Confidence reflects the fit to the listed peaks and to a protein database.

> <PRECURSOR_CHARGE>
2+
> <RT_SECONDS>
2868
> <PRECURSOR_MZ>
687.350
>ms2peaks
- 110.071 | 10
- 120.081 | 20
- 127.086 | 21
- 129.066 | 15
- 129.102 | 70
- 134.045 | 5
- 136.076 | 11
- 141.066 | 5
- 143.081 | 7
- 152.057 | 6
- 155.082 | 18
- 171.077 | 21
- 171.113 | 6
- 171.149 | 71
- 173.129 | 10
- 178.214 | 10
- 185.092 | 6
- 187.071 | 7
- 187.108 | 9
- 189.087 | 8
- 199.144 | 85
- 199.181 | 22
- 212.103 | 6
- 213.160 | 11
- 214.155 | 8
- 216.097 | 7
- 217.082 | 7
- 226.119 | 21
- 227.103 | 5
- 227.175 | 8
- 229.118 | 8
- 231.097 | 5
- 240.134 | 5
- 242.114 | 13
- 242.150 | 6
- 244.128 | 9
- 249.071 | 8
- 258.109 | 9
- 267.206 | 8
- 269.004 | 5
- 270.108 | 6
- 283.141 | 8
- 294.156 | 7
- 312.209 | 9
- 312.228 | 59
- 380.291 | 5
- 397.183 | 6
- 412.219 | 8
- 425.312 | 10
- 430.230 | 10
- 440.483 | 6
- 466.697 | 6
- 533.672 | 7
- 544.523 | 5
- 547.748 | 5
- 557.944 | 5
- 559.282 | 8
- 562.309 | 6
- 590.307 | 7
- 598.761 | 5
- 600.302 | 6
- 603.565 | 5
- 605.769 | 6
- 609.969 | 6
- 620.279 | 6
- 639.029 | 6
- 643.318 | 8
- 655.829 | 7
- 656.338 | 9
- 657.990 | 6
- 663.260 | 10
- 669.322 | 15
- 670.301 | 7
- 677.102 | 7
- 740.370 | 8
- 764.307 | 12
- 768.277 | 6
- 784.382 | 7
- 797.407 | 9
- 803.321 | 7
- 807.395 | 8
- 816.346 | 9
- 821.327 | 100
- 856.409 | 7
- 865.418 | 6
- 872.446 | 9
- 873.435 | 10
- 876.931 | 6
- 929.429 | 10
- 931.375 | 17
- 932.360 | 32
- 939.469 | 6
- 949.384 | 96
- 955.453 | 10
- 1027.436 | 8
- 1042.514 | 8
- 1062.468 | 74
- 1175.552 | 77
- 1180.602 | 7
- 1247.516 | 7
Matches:
  VVLLQGTREEDD: firm
Mods: none; Elemental formula: C57H96N16O23; Monoisotopic mass: 1372.6834 Da; Explained intensity: 50%; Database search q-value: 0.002; Protein match: Annexin A6 (ANXA6, P08133); Taxon: Homo sapiens; Observed mass: 1372.685 Da; Order taken from the database: R8-E10
Peak annotations:
- y7+, 821.33
- y8+, 949.38
- b2+, 199.14
- y10+, 1175.55
- y9+, 1062.47
- a2+, 171.15
- b3+, 312.23
- y8-NH3+, 932.36
- LL-CO internal, 199.18
- y8-H2O+, 931.38
- y6+, 764.31
- VL internal, 213.16
- y5+, 663.26
- b4+, 425.31
- y2+, 249.07
- LQ-CO internal, 214.16
- LL internal, 227.18
- y7-H2O+, 803.32
- LQ internal, 242.15
- y1+, 134.05

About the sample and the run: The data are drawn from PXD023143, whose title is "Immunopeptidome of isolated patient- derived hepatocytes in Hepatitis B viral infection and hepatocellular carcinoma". Origin (species): Homo sapiens. The sample: extract: HLA-I bound peptides (immunoprecipitation). No protease was used to prepare these peptides. Fragmentation by HCD; spectra measured on Orbitrap Fusion Lumos.